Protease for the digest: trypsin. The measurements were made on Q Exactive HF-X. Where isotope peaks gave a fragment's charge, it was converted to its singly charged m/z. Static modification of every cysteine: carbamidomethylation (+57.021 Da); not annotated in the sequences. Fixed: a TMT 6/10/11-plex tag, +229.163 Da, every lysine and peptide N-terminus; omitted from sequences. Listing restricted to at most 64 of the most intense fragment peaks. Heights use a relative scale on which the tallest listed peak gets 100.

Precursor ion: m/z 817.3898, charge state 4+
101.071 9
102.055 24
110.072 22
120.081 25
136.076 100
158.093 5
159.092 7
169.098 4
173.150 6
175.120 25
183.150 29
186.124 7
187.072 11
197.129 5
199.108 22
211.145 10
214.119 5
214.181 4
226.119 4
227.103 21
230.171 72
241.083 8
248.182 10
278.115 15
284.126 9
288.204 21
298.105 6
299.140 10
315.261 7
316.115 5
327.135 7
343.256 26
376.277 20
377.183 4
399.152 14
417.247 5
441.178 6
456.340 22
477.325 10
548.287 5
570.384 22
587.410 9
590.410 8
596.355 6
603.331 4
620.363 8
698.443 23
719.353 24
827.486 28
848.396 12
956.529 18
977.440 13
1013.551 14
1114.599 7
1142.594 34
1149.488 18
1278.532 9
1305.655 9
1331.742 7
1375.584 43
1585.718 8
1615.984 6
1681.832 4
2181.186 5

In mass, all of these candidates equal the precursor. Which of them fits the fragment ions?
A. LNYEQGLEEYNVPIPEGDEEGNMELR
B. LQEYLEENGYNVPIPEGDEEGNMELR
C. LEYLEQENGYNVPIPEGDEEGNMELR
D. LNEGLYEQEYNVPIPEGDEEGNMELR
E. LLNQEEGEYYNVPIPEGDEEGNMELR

E, peptide LLNQEEGEYYNVPIPEGDEEGNMELR. Matches among the b and y ions: 15 for A, 14 for B, 14 for C, 14 for D and 21 for E.

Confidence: 0.99
Fragment ions: 175.120 -> y1; 288.204 -> y2; 417.247 -> y3; 548.287 -> y4; 719.353 -> y6; 848.396 -> y7; 977.440 -> y8; 1149.488 -> y10; 1278.532 -> y11; 1375.584 -> y12; 1585.718 -> y14; 343.256 -> b1; 456.340 -> b2; 570.384 -> b3; 698.443 -> b4; 827.486 -> b5; 956.529 -> b6; 1013.551 -> b7; 1142.594 -> b8; 1305.655 -> b9; 1681.832 -> b12; 158.093 -> y1-NH3; 315.261 -> a1; 1114.599 -> a8; 183.150 -> int(PI-CO); 186.124 -> int(NV-CO); 187.072 -> int(EG); 197.129 -> int(VP); 199.108 -> int(PE-CO); 211.145 -> int(PI); 214.119 -> int(NV); 227.103 -> int(PE); 278.115 -> int(YN); 284.126 -> int(PEG); 298.105 -> int(EEG-H2O); 299.140 -> int(YY-CO); 316.115 -> int(EEG); 327.135 -> int(YY); 377.183 -> int(YNV); 399.152 -> int(PEGD); 441.178 -> int(YYN); 101.071 -> immonium Q; 102.055 -> immonium E; 136.076 -> immonium Y; 230.171 -> whole tag